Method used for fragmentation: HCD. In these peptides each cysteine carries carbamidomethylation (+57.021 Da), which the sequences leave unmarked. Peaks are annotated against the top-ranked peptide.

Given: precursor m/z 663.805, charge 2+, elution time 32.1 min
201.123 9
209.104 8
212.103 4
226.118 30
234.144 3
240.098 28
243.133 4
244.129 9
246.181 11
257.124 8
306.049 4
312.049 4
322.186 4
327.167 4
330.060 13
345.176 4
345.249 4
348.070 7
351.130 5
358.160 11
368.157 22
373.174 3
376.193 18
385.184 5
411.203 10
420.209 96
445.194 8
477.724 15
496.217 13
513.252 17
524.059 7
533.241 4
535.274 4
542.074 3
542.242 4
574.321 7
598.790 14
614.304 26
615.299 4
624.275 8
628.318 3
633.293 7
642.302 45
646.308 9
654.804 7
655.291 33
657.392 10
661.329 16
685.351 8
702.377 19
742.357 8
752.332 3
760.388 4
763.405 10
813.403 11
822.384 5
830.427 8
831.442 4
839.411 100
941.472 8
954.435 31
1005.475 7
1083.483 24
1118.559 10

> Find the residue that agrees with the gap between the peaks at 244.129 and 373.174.
The gap comes to 129.045. The residue that fits is glutamate (E), residue mass 129.043.

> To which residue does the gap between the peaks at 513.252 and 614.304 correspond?
Observed difference: 101.052. Matching residue: threonine (T). Residue mass: 101.048.

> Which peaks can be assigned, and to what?
y7 at 839.411; y7++ at 420.209; precursor-NH3++ at 655.291; y8 at 954.435; b2-H2O at 226.118; y5 at 614.304; y9 at 1083.483; y3 at 376.193; y4 at 513.252; y8++ at 477.724; y10++ at 598.790; int(LED) at 358.160; y7-H2O++ at 411.203; b2 at 244.129; y6 at 742.357; precursor-H2O++ at 654.804; y7-NH3 at 822.384; y9-H2O++ at 533.241; a3 at 345.176; int(PQT) at 327.167; int(LE) at 243.133; y9++ at 542.242; b3 at 373.174

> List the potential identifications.
(carb)-SLEDPQTHSNR (99%)

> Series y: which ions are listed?
y3, y4, y5, y6, y7, y8, y9 and y10.

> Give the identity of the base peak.
You are looking at y7 at m/z 839.411, which corresponds to the last 7 residues (PQTHSNR), charge 1+.

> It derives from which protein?
Heat shock protein HSP 90-beta (HSP90AB1, P08238), residues 669 to 679.